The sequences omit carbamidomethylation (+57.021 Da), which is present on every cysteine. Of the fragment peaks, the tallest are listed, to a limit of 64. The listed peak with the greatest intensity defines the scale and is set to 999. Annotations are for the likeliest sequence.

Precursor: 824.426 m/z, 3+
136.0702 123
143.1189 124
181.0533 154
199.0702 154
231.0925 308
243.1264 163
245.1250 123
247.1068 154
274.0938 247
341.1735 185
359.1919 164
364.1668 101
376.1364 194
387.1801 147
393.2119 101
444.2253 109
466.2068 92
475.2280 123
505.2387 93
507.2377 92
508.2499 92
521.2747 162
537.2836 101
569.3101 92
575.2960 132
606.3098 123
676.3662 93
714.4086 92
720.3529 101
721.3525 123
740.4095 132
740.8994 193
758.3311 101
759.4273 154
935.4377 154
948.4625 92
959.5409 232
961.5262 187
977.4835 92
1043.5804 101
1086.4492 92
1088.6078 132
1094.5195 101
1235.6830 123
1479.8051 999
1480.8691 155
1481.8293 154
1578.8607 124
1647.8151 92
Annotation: 759.43 y6; 959.54 y8 +SI; 1088.61 y9 +E; 1235.68 y10 +F; 1479.81 y12 +PF; 740.41 y12^2+; 1578.86 y13 +V; 961.53 y16^2+ +TEI; 387.18 b4; 199.07 b2-H2O
Peptide: ESGIYTEIVPFFESIENIQKK, probability 90%
Modified residues: none
Theoretical neutral mass: 2470.2632 Da
Intensity explained: 32%
Cleavages seen: 8 of 20
Species: Helicobacter pylori
Order not fixed by the main ion series: E1-I4, T6-I8, P10-F11, S14-I15, E16-K21

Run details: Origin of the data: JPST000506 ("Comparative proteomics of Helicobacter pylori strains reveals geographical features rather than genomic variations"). Sample details: organism: Helicobacter pylori. Digestion enzyme: trypsin.